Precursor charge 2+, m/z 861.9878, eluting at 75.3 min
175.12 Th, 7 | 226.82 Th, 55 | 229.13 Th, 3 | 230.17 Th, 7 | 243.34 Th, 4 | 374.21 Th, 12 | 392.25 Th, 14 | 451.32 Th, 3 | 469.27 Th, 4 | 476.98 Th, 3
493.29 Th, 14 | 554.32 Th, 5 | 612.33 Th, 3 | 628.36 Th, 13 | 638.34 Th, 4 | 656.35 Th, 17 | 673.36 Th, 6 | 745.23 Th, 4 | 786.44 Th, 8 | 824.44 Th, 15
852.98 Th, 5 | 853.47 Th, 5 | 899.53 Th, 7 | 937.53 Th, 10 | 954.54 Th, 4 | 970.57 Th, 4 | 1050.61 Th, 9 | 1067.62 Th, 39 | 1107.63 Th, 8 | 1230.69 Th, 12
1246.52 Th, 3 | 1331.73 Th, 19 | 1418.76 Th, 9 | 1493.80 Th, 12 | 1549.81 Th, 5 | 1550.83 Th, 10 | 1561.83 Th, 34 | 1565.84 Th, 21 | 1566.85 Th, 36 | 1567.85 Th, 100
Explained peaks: y10 = 1067.62 | y12 = 1331.73 | b3 = 656.35 | b5 = 824.44 | b1 = 392.25 | b2 = 493.29 | a3 = 628.36 | y3 = 374.21 | y11 = 1230.69 | b6 = 937.53 | b7 = 1050.61 | y7 = 786.44 | b8 = 1107.63 | y1 = 175.12 | y8 = 899.53 | y6 = 673.36 | precursor-H2O++ = 852.98 | precursor-NH3++ = 853.47 | y9 = 970.57 | b3-H2O = 638.34 | y2-NH3 = 229.13
Likeliest peptide: (tmtpro)-STYPALLGLEQAR (very strong)
Calculated monoisotopic mass: 1721.9637 Da
Bond coverage: 10 of 12
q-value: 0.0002
Order not shown by the fragments: L9-E10, Q11-A12

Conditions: Digest: trypsin. MS used: Orbitrap Fusion Lumos.